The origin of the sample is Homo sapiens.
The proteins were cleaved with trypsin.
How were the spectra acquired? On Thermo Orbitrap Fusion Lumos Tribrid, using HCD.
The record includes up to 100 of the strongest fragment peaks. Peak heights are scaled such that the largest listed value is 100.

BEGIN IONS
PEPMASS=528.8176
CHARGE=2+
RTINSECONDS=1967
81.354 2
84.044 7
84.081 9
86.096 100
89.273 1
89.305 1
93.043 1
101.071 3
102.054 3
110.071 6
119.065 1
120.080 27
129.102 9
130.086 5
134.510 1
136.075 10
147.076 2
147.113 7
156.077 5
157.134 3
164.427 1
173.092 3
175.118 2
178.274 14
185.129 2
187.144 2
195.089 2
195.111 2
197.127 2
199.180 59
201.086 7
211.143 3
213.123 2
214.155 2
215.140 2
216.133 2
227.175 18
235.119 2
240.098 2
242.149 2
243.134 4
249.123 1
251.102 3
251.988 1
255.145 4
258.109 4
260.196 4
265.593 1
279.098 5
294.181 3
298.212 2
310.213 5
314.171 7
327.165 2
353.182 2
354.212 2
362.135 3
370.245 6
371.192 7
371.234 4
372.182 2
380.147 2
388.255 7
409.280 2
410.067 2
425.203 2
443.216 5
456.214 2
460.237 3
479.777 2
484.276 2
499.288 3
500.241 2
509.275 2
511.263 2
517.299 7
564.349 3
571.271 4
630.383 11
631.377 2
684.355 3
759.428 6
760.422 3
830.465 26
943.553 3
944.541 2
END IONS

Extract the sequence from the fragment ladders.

The precursor at m/z 528.8176, charge 2+, has a neutral mass of 1055.621 Da.

The y ladder begins at 19.018 (water plus a proton) and is read from the C-terminus:
y1 147.113: +128.095 = K
y2 260.196: +113.083 = L/I
y3 388.255: +128.059 = Q
y4 517.299: +129.044 = E
y5 630.383: +113.084 = L/I
y6 759.428: +129.045 = E
y7 830.465: +71.037 = A
y8 943.553: +113.088 = L/I
How far from the last y ion to MH+? 113.07 = L/I

From a start of one proton (1.007), the b ions read from the N-terminal end:
b2 227.175: +226.168 = maybe L/I + L/I
b3 298.212: +71.037 = A

The spectrum is assigned to LLAELEQLK, calculated mass 1055.623 Da. Telling L from I takes more than these masses.

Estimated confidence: confident, 99%
Fragment ions: 84.044 [E-H2O immonium] | 84.081 [K-NH3 immonium] | 86.096 [L/I immonium] | 101.071 [Q immonium] | 102.054 [E immonium] | 129.102 [y1-H2O] | 130.086 [y1-NH3] | 147.113 [y1] | 157.134 [internal-LA-CO] | 173.092 [internal-AE-CO] | 185.129 [internal-LA] | 199.180 [a2] | 201.086 [internal-AE] | 214.155 [internal-QL-CO] | 215.140 [internal-EL-CO] | 227.175 [b2] | 240.098 [internal-EQ-H2O] | 242.149 [internal-QL] | 243.134 [internal-EL] | 258.109 [internal-EQ] | 260.196 [y2] | 298.212 [b3] | 314.171 [internal-LAE] | 353.182 [internal-LEQ-H2O] | 370.245 [y3-H2O] | 371.192 [internal-LEQ] | 371.234 [y3-NH3] | 388.255 [y3] | 443.216 [internal-AELE] | 484.276 [internal-LEQL] | 499.288 [y4-H2O] | 517.299 [y4] | 630.383 [y5] | 759.428 [y6] | 830.465 [y7] | 943.553 [y8]